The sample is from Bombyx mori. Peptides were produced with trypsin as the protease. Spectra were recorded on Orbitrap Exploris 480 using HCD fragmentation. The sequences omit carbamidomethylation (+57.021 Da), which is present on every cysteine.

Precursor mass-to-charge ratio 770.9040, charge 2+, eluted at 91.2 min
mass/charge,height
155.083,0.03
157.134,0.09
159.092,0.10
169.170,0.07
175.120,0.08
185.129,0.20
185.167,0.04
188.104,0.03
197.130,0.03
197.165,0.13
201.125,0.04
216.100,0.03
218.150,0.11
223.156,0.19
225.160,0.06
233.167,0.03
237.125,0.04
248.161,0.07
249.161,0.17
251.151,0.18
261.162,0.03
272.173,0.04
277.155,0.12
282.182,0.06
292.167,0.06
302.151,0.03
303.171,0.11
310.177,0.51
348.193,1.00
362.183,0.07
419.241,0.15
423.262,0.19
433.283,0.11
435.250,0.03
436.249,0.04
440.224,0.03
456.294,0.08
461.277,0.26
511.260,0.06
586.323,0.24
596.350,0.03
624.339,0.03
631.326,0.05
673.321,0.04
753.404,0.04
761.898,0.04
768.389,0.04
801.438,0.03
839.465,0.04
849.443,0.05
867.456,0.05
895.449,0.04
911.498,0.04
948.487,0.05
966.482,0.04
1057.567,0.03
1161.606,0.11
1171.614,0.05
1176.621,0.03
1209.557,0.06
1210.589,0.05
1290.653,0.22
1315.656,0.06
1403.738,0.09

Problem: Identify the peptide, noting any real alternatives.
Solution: HLEGGVVFMDAIPR, probability 0.99

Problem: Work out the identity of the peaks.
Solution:
175.120	y(1)
223.156	a(2)
251.151	b(2)
272.173	y(2)
362.183	b(3)-H2O
456.294	y(4)
761.898	precursor-H2O²⁺
1161.606	y(11)
1290.653	y(12)
1403.738	y(13)

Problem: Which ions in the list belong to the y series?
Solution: y1, y2, y4, y11, y12 and y13.

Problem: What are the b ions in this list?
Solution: b2.

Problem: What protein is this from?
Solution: Luciferin 4-monooxygenase (101736671, A0A8R2ANK7), residues 558 to 571.